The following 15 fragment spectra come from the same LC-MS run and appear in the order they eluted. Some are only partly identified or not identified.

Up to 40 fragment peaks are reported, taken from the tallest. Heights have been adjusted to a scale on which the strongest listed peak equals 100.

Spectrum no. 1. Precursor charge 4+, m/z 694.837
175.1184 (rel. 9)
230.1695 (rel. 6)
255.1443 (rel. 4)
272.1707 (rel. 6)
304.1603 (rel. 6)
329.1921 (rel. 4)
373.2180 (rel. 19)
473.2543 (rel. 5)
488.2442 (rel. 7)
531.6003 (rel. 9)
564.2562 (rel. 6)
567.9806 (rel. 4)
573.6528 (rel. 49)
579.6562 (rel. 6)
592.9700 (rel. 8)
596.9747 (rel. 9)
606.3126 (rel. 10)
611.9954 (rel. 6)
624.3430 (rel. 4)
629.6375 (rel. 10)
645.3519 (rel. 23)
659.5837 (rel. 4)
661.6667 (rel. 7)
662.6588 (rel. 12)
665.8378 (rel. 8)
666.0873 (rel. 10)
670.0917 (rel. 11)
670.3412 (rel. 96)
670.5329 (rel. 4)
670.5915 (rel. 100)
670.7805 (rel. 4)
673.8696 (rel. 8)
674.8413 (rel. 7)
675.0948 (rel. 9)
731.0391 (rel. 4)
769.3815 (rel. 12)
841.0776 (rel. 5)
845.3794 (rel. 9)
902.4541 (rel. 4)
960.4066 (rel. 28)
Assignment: [TMT6plex]-QDEQDDPK[TMT6plex]RHS[Phospho]VSLDDTPR, probability 50%; else [TMT6plex]-QDEQDDPK[TMT6plex]RHSVS[Phospho]LDDTPR, probability 40%
The peaks do not settle the modification site.
Taxon: Danio rerio
Assigned peaks for the leading candidate: precursor-H3PO4(4+)+i 670.5915, precursor-H3PO4(4+) 670.3412, b6 960.4066, y3 373.2180, y13(3+) 606.3126, b5 845.3794, y1 175.1184, y4 488.2442, intact tag 230.1695, y2 272.1707, b2 473.2543, y2-NH3 255.1443, y8 902.4541

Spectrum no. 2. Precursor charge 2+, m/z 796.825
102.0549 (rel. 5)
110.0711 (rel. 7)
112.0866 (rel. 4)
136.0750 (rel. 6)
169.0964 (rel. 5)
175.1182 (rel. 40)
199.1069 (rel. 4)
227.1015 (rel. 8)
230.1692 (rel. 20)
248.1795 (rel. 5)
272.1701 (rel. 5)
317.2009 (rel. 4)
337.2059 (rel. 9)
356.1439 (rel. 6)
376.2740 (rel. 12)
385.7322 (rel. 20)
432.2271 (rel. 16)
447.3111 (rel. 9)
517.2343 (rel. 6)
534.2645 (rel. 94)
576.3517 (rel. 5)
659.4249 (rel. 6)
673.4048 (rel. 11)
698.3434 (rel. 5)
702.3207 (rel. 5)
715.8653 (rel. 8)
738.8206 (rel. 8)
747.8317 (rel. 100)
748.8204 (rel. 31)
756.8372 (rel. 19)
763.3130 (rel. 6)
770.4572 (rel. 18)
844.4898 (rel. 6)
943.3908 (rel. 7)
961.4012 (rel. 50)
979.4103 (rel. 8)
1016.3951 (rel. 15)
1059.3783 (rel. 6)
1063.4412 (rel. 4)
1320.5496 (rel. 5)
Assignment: [TMT6plex]-SDSGGS[Phospho]GSDPFDR, probability 40%; else [TMT6plex]-SDS[Phospho]GGSGSDPFDR, probability 30%; else [TMT6plex]-SDSGGSGS[Phospho]DPFDR, probability 15%
The peaks do not settle the modification site.
Taxon: Danio rerio
Assigned peaks for the leading candidate: precursor-H3PO4(2+) 747.8317, y4 534.2645, b9-H3PO4 961.4012, y1 175.1182, intact tag 230.1692, b2 432.2271, b9 1059.3783, y4-NH3 517.2343, b6-H3PO4 702.3207, b12-H3PO4 1320.5496, b1 317.2009, y11-H3PO4 1063.4412, immonium R-NH3 112.0866

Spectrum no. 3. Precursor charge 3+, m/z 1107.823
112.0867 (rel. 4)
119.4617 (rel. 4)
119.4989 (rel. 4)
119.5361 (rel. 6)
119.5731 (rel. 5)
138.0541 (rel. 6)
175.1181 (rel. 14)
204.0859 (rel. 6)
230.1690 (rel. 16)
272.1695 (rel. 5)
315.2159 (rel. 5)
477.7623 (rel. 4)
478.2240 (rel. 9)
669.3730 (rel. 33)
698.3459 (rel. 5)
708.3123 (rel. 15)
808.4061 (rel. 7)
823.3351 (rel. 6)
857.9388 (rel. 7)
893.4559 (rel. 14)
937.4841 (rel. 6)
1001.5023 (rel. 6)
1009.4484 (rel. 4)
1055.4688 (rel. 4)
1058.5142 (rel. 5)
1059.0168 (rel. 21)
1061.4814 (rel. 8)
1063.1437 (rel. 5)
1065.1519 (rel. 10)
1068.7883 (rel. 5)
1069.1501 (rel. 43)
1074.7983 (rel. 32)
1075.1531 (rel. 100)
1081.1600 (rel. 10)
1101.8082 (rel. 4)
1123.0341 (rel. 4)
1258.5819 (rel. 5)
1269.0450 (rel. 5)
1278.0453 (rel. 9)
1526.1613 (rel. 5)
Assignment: [TMT6plex]-PLNDERPTSTSSTVASEDQSS[Phospho]DTESSER, probability 50%; else [TMT6plex]-PLNDERPTSTSSTVASEDQS[Phospho]SDTESSER, probability 40%
The peaks do not settle the modification site.
Taxon: Danio rerio
Assigned peaks for the leading candidate: precursor-H3PO4(3+) 1075.1531, b4 669.3730, b18(2+) 1059.0168, intact tag 230.1690, y6 708.3123, b15(2+) 893.4559, y1 175.1181, y24-H3PO4(2+) 1278.0453, y4 478.2240, b13(2+) 808.4061, b14(2+) 857.9388, b17(2+) 1001.5023, b6-NH3 937.4841, y7 823.3351, b22-H3PO4(2+) 1258.5819, b19(2+) 1123.0341, immonium R-NH3 112.0867, b6(2+) 477.7623, precursor-H2O(3+) 1101.8082

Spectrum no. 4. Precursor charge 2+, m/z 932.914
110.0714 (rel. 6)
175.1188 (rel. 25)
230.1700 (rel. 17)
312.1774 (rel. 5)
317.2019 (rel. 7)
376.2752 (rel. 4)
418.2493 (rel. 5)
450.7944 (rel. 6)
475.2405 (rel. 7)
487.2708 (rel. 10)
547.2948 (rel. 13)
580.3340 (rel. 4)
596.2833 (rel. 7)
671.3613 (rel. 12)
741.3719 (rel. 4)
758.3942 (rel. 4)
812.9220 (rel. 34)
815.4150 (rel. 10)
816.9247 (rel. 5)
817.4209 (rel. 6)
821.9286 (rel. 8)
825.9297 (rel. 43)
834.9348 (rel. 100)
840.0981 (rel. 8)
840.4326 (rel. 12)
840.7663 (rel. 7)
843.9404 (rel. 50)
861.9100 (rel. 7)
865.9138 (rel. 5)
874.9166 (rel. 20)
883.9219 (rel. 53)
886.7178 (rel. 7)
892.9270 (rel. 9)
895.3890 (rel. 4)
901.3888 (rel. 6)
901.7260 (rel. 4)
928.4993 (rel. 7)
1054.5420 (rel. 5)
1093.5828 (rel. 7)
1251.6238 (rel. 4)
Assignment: [TMT6plex]-STS[Phospho]QGS[Phospho]IGSPVYHR, probability 98%
Molecular formula: C70[13C]4H120N21[15N]O30P2; Bonds covered: 9 of 13; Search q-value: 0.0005; Taxon: Danio rerio
Assigned peaks: precursor-H3PO4(2+) 883.9219, y1 175.1188, intact tag 230.1700, y5 671.3613, b3-H3PO4 487.2708, y7 815.4150, y3 475.2405, y8 928.4993, b1 317.2019, immonium H 110.0714, y2 312.1774, y10-H3PO4 1054.5420, b2 418.2493, y6 758.3942, y6-NH3 741.3719

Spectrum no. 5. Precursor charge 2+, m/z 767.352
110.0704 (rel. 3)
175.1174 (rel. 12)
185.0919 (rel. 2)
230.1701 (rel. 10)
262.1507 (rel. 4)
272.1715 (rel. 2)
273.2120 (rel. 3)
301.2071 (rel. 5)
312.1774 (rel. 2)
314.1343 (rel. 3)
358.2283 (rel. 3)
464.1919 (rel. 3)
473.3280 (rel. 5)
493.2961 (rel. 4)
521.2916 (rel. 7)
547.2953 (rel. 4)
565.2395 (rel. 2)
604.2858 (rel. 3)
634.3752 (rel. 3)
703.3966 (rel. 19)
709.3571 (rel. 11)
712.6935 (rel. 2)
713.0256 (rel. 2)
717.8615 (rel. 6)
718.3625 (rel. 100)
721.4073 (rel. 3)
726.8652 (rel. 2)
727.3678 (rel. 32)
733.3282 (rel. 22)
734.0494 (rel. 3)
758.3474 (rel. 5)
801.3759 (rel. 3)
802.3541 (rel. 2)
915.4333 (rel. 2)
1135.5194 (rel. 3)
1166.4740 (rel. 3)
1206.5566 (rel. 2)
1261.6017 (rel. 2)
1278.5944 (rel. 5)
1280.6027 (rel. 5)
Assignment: [TMT6plex]-AGYIS[Phospho]PATC[Carbamidomethyl]ER, probability 99%
Molecular formula: C59[13C]4H102N16[15N]O23PS; Bonds covered: 8 of 10; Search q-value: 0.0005; Taxon: Danio rerio
Assigned peaks: precursor-H3PO4(2+) 718.3625, y6 733.3282, b5-H3PO4 703.3966, y1 175.1174, intact tag 230.1701, b3 521.2916, b1 301.2071, precursor-H2O(2+) 758.3474, a3 493.2961, b2 358.2283, b5 801.3759, b4 634.3752, y10-H3PO4 1135.5194, a1 273.2120, y3 464.1919, y8-H3PO4 915.4333, y7-H3PO4 802.3541, b10-H3PO4 1261.6017, y4 565.2395

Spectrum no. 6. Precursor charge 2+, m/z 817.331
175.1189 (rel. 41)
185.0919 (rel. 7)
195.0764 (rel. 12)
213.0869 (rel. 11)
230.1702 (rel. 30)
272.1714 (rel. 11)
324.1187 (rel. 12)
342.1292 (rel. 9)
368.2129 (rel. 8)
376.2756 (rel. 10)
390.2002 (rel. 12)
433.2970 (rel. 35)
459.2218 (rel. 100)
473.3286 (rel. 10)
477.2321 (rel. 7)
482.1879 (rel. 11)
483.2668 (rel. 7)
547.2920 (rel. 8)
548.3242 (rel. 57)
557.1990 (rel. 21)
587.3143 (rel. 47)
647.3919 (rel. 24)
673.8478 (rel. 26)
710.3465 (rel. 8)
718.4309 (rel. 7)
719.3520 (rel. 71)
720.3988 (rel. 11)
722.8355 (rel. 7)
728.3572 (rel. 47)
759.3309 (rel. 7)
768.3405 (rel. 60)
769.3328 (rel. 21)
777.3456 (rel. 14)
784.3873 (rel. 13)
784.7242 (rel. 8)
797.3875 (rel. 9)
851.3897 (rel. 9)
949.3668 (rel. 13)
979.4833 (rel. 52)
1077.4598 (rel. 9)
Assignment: [TMT6plex]-C[Carbamidomethyl]S[Phospho]PPES[Phospho]PSLDR, probability 90%
Molecular formula: C58[13C]4H103N16[15N]O28P2S; Bonds covered: 4 of 10; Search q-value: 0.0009
Assigned peaks: b2-H3PO4 459.2218, precursor-H3PO4(2+) 768.3405, y9-H3PO4 979.4833, y5 587.3143, y1 175.1189, intact tag 230.1702, b2 557.1990, b6-H3PO4 949.3668, b1 390.2002, y9 1077.4598, int PS 185.0919

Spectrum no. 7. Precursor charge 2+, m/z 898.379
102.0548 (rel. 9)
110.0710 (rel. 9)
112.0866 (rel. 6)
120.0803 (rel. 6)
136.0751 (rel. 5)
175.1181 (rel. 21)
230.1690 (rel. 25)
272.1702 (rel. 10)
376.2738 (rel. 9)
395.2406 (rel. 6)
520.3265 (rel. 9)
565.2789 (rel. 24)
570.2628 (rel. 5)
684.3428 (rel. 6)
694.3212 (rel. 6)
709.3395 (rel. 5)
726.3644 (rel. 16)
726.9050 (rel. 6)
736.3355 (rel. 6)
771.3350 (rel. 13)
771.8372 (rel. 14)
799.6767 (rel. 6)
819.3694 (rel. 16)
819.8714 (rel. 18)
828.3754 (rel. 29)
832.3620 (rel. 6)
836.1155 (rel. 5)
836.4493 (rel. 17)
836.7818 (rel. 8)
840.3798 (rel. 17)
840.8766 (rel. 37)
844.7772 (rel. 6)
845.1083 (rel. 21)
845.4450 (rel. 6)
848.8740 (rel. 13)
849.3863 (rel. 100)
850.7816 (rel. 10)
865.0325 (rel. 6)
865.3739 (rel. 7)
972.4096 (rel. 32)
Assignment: [TMT6plex]-GYDEYDYRYS[Phospho]R, probability 90%
Molecular formula: C74[13C]4H108N18[15N]O28P; Bonds covered: 4 of 10; Taxon: Danio rerio
Assigned peaks: precursor-H3PO4(2+) 849.3863, b6 972.4096, intact tag 230.1690, b3 565.2789, y1 175.1181, y5-H3PO4 726.3644, immonium E 102.0548, immonium R-NH3 112.0866, b4 694.3212, immonium Y 136.0751

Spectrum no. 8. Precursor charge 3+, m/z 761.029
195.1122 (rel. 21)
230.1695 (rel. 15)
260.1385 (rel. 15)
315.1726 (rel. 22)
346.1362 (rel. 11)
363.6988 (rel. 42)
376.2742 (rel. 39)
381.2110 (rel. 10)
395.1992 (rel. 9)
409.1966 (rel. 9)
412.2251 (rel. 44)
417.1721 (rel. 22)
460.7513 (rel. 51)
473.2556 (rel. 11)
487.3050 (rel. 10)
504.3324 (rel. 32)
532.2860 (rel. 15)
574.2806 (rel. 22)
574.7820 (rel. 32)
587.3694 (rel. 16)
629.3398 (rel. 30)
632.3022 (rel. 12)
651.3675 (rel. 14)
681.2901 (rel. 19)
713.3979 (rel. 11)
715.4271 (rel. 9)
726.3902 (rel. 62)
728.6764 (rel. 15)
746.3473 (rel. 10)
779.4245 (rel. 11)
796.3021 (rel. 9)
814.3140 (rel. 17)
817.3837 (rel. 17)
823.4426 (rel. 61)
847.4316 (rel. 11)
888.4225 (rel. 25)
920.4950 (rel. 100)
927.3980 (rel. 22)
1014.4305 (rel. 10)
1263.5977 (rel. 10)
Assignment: [TMT6plex]-S[Phospho]SSSSSISSGNAPPPPPPYR, probability 30%; else [TMT6plex]-SS[Phospho]SSSSISSGNAPPPPPPYR, probability 15%; else [TMT6plex]-SSS[Phospho]SSSISSGNAPPPPPPYR, probability 15%; else [TMT6plex]-SSSS[Phospho]SSISSGNAPPPPPPYR, probability 15%
The peaks do not settle the modification site.
Assigned peaks for the leading candidate: y8 920.4950, y6 726.3902, y7 823.4426, y8(2+) 460.7513, y7(2+) 412.2251, y6(2+) 363.6988, y5 629.3398, b7-H2O 927.3980, y5(2+) 315.1726, int PP 195.1122, b6-H2O 814.3140, y4 532.2860, intact tag 230.1695, b3-H3PO4 473.2556, int SSGN 346.1362, b7-H3PO4 847.4316, b12-H3PO4 1263.5977, b8-H2O 1014.4305

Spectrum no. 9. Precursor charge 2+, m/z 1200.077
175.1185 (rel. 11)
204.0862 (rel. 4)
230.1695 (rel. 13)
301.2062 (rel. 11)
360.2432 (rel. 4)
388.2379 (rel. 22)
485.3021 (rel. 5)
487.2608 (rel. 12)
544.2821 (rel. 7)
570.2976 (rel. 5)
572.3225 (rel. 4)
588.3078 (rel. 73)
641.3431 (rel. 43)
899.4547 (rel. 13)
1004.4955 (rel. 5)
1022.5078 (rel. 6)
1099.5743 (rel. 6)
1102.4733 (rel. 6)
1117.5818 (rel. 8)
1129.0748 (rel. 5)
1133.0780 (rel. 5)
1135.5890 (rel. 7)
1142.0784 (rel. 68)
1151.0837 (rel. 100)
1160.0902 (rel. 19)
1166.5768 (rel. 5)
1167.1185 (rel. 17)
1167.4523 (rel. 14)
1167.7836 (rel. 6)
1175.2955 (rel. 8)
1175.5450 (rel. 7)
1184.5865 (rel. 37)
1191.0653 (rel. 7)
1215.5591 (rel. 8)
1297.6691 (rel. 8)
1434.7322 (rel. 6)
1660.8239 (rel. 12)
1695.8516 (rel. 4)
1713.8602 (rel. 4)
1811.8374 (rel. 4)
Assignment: [TMT6plex]-ASPSS[Phospho]PEHLPSTPVDTPSQR, probability 98%
Molecular formula: C96[13C]4H161N27[15N]O38P; Bonds covered: 11 of 19; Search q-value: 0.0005; Taxon: Danio rerio
Assigned peaks: precursor-H3PO4(2+) 1151.0837, y5 588.3078, b5-H3PO4 641.3431, y11 1184.5865, b2 388.2379, y8 899.4547, intact tag 230.1695, y4 487.2608, y15 1660.8239, b1 301.2062, y1 175.1185, b9 1215.5591, y12 1297.6691, b9-H3PO4 1117.5818, precursor-H2O(2+) 1191.0653, b8 1102.4733, y13 1434.7322, y5-H2O 570.2976, y11-H2O 1166.5768, b8-H3PO4 1004.4955, b15-H3PO4 1713.8602, b4 572.3225, b15 1811.8374, a2 360.2432

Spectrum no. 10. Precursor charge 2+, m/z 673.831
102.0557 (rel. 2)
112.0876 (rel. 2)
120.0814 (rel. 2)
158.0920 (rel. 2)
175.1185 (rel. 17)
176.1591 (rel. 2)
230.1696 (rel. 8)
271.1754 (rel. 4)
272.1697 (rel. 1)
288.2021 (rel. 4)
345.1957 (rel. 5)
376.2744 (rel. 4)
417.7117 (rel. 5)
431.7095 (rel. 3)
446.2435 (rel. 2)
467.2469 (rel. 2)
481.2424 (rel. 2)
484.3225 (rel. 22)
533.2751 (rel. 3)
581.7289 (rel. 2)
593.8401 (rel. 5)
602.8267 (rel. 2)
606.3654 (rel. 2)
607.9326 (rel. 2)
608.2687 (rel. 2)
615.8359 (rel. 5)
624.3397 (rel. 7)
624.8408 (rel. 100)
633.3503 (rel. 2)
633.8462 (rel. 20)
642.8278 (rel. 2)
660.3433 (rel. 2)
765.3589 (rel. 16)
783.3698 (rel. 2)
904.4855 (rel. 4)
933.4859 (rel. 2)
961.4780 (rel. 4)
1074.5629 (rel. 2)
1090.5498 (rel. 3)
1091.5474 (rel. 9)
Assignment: [TMT6plex]-DTSYS[Phospho]PVIR, probability 98%
Molecular formula: C53[13C]4H93N13[15N]O21P; Bonds covered: 6 of 8; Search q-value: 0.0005; Taxon: Danio rerio
Assigned peaks: precursor-H3PO4(2+) 624.8408, y4 484.3225, y1 175.1185, b5-H3PO4 765.3589, intact tag 230.1696, b1 345.1957, b7-H3PO4 961.4780, y8-H3PO4 904.4855, y2-NH3 271.1754, y2 288.2021, b3 533.2751, b8-H3PO4 1074.5629, y1-NH3 158.0920, b2 446.2435, immonium R-NH3 112.0876

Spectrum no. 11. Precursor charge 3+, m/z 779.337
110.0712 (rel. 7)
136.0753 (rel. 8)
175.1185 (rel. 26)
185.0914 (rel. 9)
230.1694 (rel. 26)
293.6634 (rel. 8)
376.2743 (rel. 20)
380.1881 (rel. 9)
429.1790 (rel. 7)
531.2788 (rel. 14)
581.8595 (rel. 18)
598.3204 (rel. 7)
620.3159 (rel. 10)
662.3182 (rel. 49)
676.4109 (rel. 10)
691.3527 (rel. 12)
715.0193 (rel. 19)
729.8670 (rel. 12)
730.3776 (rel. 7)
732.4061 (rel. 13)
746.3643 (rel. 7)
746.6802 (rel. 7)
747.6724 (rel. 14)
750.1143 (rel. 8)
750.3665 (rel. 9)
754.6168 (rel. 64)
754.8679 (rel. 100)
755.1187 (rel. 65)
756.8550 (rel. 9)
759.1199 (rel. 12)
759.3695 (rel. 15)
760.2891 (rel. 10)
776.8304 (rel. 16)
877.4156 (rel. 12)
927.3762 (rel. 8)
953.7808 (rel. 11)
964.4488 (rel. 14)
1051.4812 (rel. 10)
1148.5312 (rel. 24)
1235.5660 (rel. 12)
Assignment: [TMT6plex]-AM[Oxidation]T[Phospho]MPPM[Oxidation]SPSSGEAGGVTMR, probability 98%
Molecular formula: C88[13C]4H156N24[15N]O35PS4; Bonds covered: 9 of 19; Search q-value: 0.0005; Taxon: Danio rerio
Assigned peaks: b4-H3PO4 662.3182, y1 175.1185, intact tag 230.1694, y12 1148.5312, b5-H3PO4 759.3695, b3-H3PO4 531.2788, y10 964.4488, y7 691.3527, y9 877.4156, y13 1235.5660, b4 760.2891, y11 1051.4812, y6 620.3159, precursor-H3PO4(3+) 746.6802, int PPM[Oxidation]S 429.1790

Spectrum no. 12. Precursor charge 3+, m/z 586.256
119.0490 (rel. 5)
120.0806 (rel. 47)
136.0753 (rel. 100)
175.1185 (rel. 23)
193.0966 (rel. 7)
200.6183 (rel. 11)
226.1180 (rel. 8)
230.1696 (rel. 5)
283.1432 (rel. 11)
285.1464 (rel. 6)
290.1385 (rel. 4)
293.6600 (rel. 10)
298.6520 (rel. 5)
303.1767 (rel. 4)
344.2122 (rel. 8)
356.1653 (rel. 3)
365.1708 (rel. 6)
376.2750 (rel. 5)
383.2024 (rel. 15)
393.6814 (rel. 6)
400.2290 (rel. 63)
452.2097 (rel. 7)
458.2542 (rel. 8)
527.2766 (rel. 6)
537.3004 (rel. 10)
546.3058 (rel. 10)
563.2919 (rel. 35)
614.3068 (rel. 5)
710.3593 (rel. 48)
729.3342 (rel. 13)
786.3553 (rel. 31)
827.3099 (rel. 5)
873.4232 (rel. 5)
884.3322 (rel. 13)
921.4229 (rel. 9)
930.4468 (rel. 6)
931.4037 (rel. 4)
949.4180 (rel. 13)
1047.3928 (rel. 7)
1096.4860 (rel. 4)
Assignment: [TMT6plex]-NNS[Phospho]SDGYFYPQR, probability 80%; else [TMT6plex]-NNSS[Phospho]DGYFYPQR, probability 20%
The peaks do not settle the modification site.
Taxon: Danio rerio
Assigned peaks for the leading candidate: immonium Y 136.0753, y3 400.2290, y5 710.3593, immonium F 120.0806, y4 563.2919, b6-H3PO4 786.3553, y1 175.1185, y3-NH3 383.2024, b6 884.3322, b7-H3PO4 949.4180, b5-H3PO4 729.3342, y3(2+) 200.6183, b2 458.2542, b1 344.2122, int PQ 226.1180, b7 1047.3928, y7 930.4468, b3-H3PO4 527.2766, intact tag 230.1696, y6 873.4232, b4-H3PO4 614.3068, b5 827.3099, y2 303.1767, b8-H3PO4 1096.4860

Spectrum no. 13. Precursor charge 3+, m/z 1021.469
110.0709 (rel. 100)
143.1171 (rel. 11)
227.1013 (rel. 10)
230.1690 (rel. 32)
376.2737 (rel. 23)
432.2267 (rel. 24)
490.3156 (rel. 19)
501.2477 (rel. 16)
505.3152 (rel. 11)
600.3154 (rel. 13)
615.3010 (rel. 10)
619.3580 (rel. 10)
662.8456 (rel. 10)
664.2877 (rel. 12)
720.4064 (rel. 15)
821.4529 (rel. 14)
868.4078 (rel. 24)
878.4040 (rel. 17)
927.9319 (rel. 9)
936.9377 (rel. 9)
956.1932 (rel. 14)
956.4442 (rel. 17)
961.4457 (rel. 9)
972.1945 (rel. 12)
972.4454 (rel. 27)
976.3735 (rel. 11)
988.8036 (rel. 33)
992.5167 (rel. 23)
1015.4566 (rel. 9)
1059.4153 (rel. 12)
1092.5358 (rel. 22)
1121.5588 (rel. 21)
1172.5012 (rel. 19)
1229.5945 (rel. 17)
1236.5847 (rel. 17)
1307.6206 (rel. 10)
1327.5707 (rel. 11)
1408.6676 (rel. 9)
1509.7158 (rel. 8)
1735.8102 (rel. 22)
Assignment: [TMT6plex]-SDS[Phospho]VYDTLHPETTADEGNTTENK[TMT6plex], probability 95%; else [TMT6plex]-S[Phospho]DSVYDTLHPETTADEGNTTENK[TMT6plex], probability 5%
The peaks do not settle the modification site.
Molecular formula: C119[13C]8H199N30[15N]2O53P; Bonds covered: 15 of 22; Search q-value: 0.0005; Taxon: Danio rerio
Assigned peaks for the leading candidate: immonium H 110.0709, precursor-H3PO4(3+) 988.8036, intact tag 230.1690, y14(2+) 868.4078, b2 432.2267, y7 992.5167, y1 376.2737, y14 1735.8102, b8-H3PO4 1092.5358, y8 1121.5588, y2 490.3156, b8-H2O 1172.5012, y9 1236.5847, b9-H3PO4 1229.5945, b3-H3PO4 501.2477, y4 720.4064, y5 821.4529, b4-H3PO4 600.3154, b9(2+) 664.2877, b7-H2O 1059.4153, b6 976.3735, b9 1327.5707, y3 619.3580, b9-H3PO4(2+) 615.3010, y10 1307.6206, int PE 227.1013, y15-H2O(2+) 927.9319, y11 1408.6676, y15(2+) 936.9377, precursor-H2O(3+) 1015.4566, y12 1509.7158

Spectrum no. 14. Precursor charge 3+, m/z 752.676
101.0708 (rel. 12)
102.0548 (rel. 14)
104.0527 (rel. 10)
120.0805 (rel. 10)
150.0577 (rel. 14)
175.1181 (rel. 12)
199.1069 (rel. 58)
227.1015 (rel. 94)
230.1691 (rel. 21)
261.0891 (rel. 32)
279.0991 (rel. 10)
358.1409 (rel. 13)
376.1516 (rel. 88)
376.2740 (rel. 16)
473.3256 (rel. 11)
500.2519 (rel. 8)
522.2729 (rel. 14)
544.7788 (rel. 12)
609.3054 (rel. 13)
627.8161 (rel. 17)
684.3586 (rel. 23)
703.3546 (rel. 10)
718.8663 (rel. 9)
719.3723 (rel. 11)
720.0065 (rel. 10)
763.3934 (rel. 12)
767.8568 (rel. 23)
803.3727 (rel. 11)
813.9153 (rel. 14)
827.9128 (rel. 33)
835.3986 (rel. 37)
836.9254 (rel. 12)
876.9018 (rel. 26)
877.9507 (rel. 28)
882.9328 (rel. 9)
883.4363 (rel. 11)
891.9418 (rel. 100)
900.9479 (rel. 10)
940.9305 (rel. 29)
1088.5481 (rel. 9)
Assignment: [TMT6plex]-YESPEPRPS[Phospho]LSAEQPEM, probability 98%
Molecular formula: C91[13C]4H148N22[15N]O36PS; Bonds covered: 8 of 16; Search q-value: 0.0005; Taxon: Danio rerio
Assigned peaks: b14-H3PO4(2+) 891.9418, int PE 227.1015, y3 376.1516, int PE-CO 199.1069, b5 835.3986, b13-H3PO4(2+) 827.9128, y2-H2O 261.0891, b14(2+) 940.9305, b13(2+) 876.9018, b10-H3PO4(2+) 684.3586, b11-H2O(2+) 767.8568, intact tag 230.1691, b9-H3PO4(2+) 627.8161, b2 522.2729, immonium E 102.0548, y1 150.0577, b3 609.3054, y3-H2O 358.1409, immonium Q 101.0708, b12-H3PO4(2+) 763.3934, b7(2+) 544.7788, b12-H2O(2+) 803.3727, y2 279.0991, precursor-H3PO4(3+) 720.0065, immonium M 104.0527, b7 1088.5481

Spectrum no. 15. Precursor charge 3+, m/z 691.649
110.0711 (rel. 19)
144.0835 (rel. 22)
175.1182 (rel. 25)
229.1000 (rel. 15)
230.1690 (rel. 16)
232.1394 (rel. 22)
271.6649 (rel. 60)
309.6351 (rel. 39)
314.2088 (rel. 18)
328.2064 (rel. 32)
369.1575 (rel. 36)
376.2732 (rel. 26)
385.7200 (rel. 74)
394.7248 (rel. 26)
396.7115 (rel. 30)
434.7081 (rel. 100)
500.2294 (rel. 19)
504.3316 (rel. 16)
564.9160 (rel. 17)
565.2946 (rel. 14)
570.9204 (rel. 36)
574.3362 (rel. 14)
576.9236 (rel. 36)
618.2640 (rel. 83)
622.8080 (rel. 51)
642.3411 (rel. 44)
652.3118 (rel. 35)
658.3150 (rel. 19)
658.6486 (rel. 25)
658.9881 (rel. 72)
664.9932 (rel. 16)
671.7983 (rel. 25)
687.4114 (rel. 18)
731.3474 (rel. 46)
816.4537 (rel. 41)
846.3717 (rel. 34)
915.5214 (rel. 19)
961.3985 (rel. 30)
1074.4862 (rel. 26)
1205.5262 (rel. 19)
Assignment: [TMT6plex]-RSS[Phospho]IDMLDDLPC[Carbamidomethyl]EGR, probability 75%; else [TMT6plex]-RS[Phospho]SIDMLDDLPC[Carbamidomethyl]EGR, probability 25%
The peaks do not settle the modification site.
Taxon: Danio rerio
Assigned peaks for the leading candidate: b5(2+) 434.7081, y5 618.2640, b5-H3PO4(2+) 385.7200, precursor-H3PO4(3+) 658.9881, b3-H3PO4(2+) 271.6649, b9-H3PO4(2+) 622.8080, y6 731.3474, y5(2+) 309.6351, y7 846.3717, b4-H3PO4(2+) 328.2064, y8 961.3985, y9 1074.4862, y1 175.1182, b9(2+) 671.7983, y2 232.1394, y10 1205.5262, b6(2+) 500.2294, intact tag 230.1690, b8-H3PO4(2+) 565.2946

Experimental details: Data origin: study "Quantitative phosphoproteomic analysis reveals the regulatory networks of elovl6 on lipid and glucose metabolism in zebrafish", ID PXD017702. Sample organism: Danio rerio. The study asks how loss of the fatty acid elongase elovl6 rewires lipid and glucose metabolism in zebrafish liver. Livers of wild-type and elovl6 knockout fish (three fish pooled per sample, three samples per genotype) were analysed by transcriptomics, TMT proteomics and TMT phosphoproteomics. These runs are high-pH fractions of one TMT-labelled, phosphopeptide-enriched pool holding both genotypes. Sample conditions: material: liver; extract: IMAC phosphopeptide enrichment; tmt mix: wild type and elovl6 knockout livers. The proteins were cleaved with trypsin. Peptides were fragmented with HCD and the spectra were recorded on Q Exactive Plus.